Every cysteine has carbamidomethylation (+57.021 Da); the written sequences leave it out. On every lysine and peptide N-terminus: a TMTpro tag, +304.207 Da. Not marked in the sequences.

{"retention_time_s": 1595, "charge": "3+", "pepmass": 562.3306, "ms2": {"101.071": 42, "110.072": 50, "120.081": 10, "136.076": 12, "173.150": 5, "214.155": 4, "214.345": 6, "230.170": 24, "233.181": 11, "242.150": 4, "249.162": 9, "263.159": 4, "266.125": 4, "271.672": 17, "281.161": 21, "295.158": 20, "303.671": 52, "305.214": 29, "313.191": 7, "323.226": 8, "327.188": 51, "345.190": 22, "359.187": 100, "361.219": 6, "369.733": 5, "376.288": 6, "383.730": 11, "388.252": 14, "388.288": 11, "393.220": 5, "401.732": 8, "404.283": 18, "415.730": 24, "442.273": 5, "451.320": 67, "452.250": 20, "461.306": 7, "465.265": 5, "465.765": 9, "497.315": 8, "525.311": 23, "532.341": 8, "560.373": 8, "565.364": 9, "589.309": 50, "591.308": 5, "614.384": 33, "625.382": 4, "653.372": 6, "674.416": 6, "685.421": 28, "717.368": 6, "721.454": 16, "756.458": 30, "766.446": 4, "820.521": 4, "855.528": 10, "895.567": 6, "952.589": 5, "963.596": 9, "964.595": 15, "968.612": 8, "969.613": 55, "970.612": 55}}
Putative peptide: M(+15.99)HQLVAAYK - 0.99
Calculated mass: 1683.9627 Da; Precursor mass error: +4.3 ppm; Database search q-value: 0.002; Neutral mass: 1683.970 Da; Peptide ends: one end was not made by the enzyme
Explained peaks:
b(3)²⁺	359.187
y(1)	451.320
H immonium	110.072
b(2)	589.309
Q immonium	101.071
y(2)	614.384
y(4)	756.458
tag ion	305.214
y(3)	685.421
b(4)²⁺	415.730
b(2)-CH4SO	525.311
b(2)²⁺	295.158
b(1)	452.250
Y immonium	136.076
y(5)	855.528
y(6)	968.612
b(3)	717.368
b(3)-CH4SO	653.372
b(5)²⁺	465.265
HQ internal	266.125
QL internal	242.150
QL-CO internal	214.155

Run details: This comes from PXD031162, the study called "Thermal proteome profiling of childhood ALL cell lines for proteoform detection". Origin (species): Homo sapiens. The sample: material: cells; health: childhood B cell precursor acute lymphoblastic leukemia; extract: soluble protein after heat treatment; fraction: 56. Digestion protease: trypsin. These are HCD spectra acquired on Q Exactive HF.